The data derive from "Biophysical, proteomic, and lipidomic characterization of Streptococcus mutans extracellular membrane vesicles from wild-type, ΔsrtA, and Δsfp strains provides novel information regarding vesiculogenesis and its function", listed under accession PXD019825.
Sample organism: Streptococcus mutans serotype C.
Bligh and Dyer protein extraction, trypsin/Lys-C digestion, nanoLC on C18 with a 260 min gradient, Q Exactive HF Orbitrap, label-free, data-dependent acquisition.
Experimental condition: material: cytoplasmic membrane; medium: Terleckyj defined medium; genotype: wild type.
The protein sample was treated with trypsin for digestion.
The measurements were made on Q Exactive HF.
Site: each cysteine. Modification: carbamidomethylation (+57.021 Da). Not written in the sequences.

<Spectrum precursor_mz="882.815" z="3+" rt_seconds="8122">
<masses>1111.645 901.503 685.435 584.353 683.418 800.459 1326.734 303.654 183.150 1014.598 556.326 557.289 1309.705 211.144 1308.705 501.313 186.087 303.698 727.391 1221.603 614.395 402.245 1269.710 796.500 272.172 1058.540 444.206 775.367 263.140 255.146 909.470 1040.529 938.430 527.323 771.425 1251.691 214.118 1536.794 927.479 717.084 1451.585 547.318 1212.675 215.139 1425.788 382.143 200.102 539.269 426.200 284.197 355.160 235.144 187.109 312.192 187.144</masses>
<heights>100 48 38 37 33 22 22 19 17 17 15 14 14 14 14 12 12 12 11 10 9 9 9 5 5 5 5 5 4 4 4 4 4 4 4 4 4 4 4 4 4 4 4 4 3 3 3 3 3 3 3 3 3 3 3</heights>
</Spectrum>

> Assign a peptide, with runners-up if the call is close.
  LGLPSSTAISMYVGGTPLTDALVNLR | high

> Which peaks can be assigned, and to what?
183.150 int LP-CO, 187.144 int LT-CO, 211.144 int LP, 214.118 int VN, 215.139 int LT, 235.144 int YV-CO, 263.140 int YV, 284.197 b3, 312.192 int TPL, 382.143 int SMY, 402.245 y3, 444.206 int PSSTA, 501.313 y4, 547.318 y10-H2O(2+), 556.326 y10(2+), 557.289 int PSSTAI, 614.395 y5, 685.435 y6, 727.391 b8, 800.459 y7, 901.503 y8, 1014.598 y9, 1040.529 b11-H2O, 1058.540 b11, 1111.645 y10, 1212.675 y11, 1221.603 b12, 1251.691 y12-H2O, 1269.710 y12, 1308.705 y13-H2O, 1309.705 y13-NH3, 1326.734 y13, 1425.788 y14

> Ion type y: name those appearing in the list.
y3, y4, y5, y6, y7, y8, y9, y10, y11, y12, y13 and y14.